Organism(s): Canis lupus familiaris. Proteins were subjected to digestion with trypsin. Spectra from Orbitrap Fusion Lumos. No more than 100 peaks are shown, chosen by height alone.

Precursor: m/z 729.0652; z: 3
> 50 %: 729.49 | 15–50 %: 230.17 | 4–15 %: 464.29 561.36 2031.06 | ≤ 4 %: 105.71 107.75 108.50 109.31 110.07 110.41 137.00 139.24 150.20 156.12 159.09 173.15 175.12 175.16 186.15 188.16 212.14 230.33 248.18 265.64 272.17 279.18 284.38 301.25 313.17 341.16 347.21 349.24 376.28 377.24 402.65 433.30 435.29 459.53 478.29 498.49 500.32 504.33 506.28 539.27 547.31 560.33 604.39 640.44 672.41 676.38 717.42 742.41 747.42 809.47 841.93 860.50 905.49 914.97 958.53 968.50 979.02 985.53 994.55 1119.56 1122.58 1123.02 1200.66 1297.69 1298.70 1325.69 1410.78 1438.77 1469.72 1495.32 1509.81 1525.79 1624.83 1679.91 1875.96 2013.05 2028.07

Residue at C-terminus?
That is lysine (K).

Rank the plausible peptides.
[+229.1629]-FEPRPEPGWLADGAGK[+229.1629]
Confidence: 99%

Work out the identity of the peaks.
376.28 is y1; 433.30 is y2; 504.33 is y3; 561.36 is y4; 676.38 is y5; 747.42 is y6; 860.50 is y7; 1200.66 is y10; 1679.91 is y14; 377.24 is b1; 506.28 is b2; 985.53 is b6; 1325.69 is b9; 1438.77 is b10; 1509.81 is b11; 1624.83 is b12; 742.41 is b4-NH3; 968.50 is b6-NH3; 1122.58 is b8-NH3; 349.24 is a1; 478.29 is a2; 1297.69 is a9; 1410.78 is a10; 341.16 is internal PGW; 159.09 is W immonium; 230.17 is intact tag; 1298.70 is a9 isotope

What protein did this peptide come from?
Microtubule crosslinking factor 1 (MTCL1, A0A8P0NUU5), residues 701 to 716 (shared; other genes: 16).

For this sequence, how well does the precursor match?
The calculated m/z equals 729.0651; accordingly, the error equals +0.2 ppm.

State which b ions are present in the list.
b1, b2, b6, b9, b10, b11 and b12.